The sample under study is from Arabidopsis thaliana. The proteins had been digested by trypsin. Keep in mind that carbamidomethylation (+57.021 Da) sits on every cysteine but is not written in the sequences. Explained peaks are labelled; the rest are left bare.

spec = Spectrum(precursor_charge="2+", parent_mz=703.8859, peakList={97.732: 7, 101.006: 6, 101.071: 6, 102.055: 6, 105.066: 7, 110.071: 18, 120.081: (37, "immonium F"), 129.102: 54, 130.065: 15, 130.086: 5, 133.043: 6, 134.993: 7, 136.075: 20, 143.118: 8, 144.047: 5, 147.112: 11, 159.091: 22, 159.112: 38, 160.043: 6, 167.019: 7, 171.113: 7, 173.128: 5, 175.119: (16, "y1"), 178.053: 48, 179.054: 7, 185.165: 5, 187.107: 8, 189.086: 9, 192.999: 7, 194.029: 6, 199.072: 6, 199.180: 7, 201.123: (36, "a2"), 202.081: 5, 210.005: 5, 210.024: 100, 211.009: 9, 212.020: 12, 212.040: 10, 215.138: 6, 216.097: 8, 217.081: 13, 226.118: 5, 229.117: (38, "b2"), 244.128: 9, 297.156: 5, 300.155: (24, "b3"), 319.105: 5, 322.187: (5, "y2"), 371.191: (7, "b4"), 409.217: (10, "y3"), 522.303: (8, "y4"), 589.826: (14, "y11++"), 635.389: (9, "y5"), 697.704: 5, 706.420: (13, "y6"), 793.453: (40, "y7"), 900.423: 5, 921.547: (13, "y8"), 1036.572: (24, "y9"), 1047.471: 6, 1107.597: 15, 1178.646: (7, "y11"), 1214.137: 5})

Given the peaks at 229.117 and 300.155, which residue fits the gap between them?
The spacing comes out at 71.038. That corresponds to alanine (A), residue mass 71.037.

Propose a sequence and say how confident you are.
DLAADKSALLSFR
Match probability: 99%

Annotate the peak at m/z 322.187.
The ion observed at m/z 322.187 is y2. It represents the last 2 residues (FR), charge 1+.

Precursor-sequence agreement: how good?
Using the theoretical m/z of 703.8855, one obtains an error of +0.5 ppm.